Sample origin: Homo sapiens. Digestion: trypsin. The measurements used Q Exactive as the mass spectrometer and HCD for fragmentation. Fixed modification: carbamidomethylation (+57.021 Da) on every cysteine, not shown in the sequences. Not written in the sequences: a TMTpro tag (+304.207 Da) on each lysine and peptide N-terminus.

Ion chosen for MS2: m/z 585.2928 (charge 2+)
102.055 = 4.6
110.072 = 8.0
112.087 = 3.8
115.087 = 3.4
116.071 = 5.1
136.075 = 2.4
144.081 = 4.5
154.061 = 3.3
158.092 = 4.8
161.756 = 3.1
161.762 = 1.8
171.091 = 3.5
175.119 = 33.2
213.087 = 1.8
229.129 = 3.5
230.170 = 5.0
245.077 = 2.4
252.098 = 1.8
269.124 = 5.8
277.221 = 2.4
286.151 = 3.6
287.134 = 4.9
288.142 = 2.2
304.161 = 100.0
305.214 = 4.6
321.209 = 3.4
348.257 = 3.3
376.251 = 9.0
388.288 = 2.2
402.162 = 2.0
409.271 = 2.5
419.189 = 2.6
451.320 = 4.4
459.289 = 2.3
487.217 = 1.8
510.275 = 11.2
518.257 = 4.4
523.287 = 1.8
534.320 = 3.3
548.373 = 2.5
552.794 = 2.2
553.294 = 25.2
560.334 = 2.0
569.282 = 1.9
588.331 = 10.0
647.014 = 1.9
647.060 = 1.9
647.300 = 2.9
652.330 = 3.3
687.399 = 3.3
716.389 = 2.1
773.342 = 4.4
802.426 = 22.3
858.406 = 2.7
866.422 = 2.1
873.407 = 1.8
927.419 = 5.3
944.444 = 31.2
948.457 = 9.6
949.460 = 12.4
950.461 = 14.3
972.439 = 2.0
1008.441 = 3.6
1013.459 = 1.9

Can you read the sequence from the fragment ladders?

Neutral precursor mass: 1168.571 Da, from m/z 585.2928 at charge 2+.

y series (read from the C-terminus; start 19.018, water plus a proton):
y1 175.119: +156.101 = R
y2 304.161: +129.042 = E
y3 419.189: +115.028 = D
y4 518.257: +99.068 = V
y5 647.300: +129.043 = E
Last y -> MH+ (whole peptide): 522.28 = tentatively A + M(+15.99), or M + S, after taking off the terminal +304.21, order unknown

Series: b; read from: N-terminus; start: a proton (1.007):
b1 376.251: +375.244 = A with the terminal +304.21
b2 523.287: +147.036 = M(+15.99)
b3 652.330: +129.043 = E
b5 866.422: +214.092 = tentatively D + V, order unknown
From the last b ion to the whole peptide (MH+ - H2O): 285.15 = tentatively E + R, or V + W, order unknown

Calculated mass 1168.572 Da; matched peptide AM(ox)EVDER.

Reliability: 0.99
Peaks accounted for: 102.055: imm. E, 112.087: imm. R-NH3, 158.092: y1-NH3, 175.119: y1, 286.151: y2-H2O, 287.134: y2-NH3, 304.161: y2, 305.214: tag ion, 348.257: a1, 376.251: b1, 402.162: y3-NH3, 419.189: y3, 459.289: b2-CH4SO, 518.257: y4, 523.287: b2, 553.294: precursor-CH4SO^2, 588.331: b3-CH4SO, 647.300: y5, 652.330: b3, 687.399: b4-CH4SO, 802.426: b5-CH4SO, 866.422: b5